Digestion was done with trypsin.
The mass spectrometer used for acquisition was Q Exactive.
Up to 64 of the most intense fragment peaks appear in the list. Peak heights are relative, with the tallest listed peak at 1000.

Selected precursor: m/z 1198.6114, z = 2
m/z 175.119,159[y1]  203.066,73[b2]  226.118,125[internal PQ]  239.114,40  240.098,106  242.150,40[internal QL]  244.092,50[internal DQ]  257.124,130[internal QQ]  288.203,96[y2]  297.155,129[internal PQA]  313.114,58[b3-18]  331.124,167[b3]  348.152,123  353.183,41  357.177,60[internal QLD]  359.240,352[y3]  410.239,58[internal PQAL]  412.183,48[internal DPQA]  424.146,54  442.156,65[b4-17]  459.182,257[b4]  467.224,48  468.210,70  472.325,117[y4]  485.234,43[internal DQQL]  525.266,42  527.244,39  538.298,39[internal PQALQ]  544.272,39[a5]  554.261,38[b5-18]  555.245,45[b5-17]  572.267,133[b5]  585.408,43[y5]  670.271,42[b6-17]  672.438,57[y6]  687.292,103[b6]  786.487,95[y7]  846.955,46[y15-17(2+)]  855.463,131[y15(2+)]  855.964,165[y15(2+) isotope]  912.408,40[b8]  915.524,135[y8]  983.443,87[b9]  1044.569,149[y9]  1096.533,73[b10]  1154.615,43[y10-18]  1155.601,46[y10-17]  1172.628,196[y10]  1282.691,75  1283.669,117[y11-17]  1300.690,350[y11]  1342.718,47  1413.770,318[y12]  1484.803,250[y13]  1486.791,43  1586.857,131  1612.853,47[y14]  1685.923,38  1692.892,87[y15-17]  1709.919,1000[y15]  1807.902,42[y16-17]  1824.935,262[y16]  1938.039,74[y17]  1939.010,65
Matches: {"SDQQLDPQALQQEENSLIALR": "near certain, 99%"}
Calculated mass: 2395.1979 Da
Cleavages seen: 19 of 20
Observed mass: 2395.208 Da
Residues whose order the peaks leave open: S1-D2